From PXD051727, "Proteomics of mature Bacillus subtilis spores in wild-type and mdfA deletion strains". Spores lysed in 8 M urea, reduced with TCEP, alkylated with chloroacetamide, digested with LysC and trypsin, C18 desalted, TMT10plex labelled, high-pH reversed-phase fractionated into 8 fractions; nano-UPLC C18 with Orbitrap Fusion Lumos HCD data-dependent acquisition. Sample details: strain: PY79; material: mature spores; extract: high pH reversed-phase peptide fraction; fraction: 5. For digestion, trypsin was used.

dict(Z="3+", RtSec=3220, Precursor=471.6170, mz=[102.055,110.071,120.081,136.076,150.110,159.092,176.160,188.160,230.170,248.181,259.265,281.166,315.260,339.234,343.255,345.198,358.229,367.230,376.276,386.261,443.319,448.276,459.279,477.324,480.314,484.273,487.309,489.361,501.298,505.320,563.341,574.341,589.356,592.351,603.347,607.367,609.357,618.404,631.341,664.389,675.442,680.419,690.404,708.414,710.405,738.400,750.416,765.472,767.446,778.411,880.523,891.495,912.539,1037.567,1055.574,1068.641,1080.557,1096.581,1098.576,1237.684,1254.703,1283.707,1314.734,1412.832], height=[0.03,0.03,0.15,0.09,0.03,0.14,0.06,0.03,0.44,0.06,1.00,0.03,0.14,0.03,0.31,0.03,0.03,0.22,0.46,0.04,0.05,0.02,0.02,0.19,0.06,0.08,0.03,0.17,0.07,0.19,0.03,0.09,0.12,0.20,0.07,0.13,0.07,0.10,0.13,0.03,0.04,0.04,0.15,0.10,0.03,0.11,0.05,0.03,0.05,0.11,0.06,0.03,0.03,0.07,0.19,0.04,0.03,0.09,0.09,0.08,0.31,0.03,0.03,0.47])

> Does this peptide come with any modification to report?
Yes, namely a TMT 6/10/11-plex tag on the N-terminus and a TMT 6/10/11-plex tag on K7.

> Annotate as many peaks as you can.
y1 = 376.276; y2 = 489.361; y3 = 675.442; b1 = 367.230; b2 = 480.314; b3 = 609.357; b4 = 738.400; b6 = 1037.567; a1 = 339.234; a4 = 710.405; precursor = 1412.832; imm E = 102.055; imm H = 110.071; imm W = 159.092; tag ion = 230.170

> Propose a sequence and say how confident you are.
{"[TMT6plex]-HIEEWLK[TMT6plex]": 0.95}

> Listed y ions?
y1, y2 and y3.

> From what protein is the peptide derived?
CCA-adding enzyme (cca, P42977), residues 386 to 392.

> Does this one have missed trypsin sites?
No.

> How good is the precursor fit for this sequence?
Theoretical m/z 471.6149; mass error +4.4 ppm.